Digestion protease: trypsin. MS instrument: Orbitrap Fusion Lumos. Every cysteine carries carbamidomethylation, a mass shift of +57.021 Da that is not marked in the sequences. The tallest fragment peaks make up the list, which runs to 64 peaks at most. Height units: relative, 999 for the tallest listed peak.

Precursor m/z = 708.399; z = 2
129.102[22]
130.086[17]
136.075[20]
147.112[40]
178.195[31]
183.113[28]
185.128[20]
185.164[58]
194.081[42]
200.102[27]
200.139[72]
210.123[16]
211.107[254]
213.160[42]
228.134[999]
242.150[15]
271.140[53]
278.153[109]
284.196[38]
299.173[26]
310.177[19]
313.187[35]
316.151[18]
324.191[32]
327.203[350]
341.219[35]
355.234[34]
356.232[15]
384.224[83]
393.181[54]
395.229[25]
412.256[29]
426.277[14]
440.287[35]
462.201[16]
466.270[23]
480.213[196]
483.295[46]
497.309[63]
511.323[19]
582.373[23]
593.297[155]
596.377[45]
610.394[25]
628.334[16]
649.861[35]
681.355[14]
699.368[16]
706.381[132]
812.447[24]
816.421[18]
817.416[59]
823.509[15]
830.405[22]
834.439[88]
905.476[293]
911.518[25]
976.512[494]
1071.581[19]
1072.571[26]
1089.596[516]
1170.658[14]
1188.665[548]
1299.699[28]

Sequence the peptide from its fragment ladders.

Precursor record: m/z 708.399 | charge 2+ | neutral mass 1414.783 Da.

y-ion ladder, read starting at the C-terminus, from H2O plus a proton (19.018):
y1 147.112: +128.094 = K
y2 278.153: +131.041 = M
y3 393.181: +115.028 = D
y4 480.213: +87.032 = S
y5 593.297: +113.084 = L/I
y6 706.381: +113.084 = L/I
y7 834.439: +128.058 = Q
y8 905.476: +71.037 = A
y9 976.512: +71.036 = A
y10 1089.596: +113.084 = L/I
y11 1188.665: +99.069 = V
Intact peptide (MH+) less the final y ion: 227.13 = a gap, perhaps A + R, or L/I + N, or Q + V

With a proton (1.007) as the starting point, the b ladder from the N-terminus reads:
b2 228.134: +227.127 = a gap, perhaps A + R, or L/I + N, or Q + V
b3 327.203: +99.069 = V
b4 440.287: +113.084 = L/I
b5 511.323: +71.036 = A
b(n) 823.509: +312.186 = tentatively R + R

Result: <gap 227.127>VLAAQLLSDMK, incomplete where a mass is shown. Any L could be I.

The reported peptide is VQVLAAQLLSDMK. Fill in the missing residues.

VQ weighs 227.127, for the gap of 227.127.
The peptide's calculated mass is 1414.785 Da.

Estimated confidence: 99%
Labelled peaks: 147.112 = y1, 278.153 = y2, 393.181 = y3, 480.213 = y4, 593.297 = y5, 706.381 = y6, 834.439 = y7, 905.476 = y8, 976.512 = y9, 1089.596 = y10, 1188.665 = y11, 228.134 = b2, 327.203 = b3, 440.287 = b4, 511.323 = b5, 823.509 = b8, 129.102 = y1-H2O, 130.086 = y1-NH3, 462.201 = y4-H2O, 816.421 = y7-H2O, 817.416 = y7-NH3, 1071.581 = y10-H2O, 1072.571 = y10-NH3, 1170.658 = y11-H2O, 1299.699 = y12-NH3, 649.861 = y12-H2O^2, 210.123 = b2-H2O, 211.107 = b2-NH3, 310.177 = b3-NH3, 200.139 = a2, 185.128 = internal LA, 185.164 = internal VL-CO, 200.102 = internal AQ, 213.160 = internal VL, 242.150 = internal QL, 271.140 = internal AAQ, 284.196 = internal VLA, 313.187 = internal AQL, 316.151 = internal LSD, 341.219 = internal QVL, 355.234 = internal QLL, 384.224 = internal LAAQ, 412.256 = internal QVLA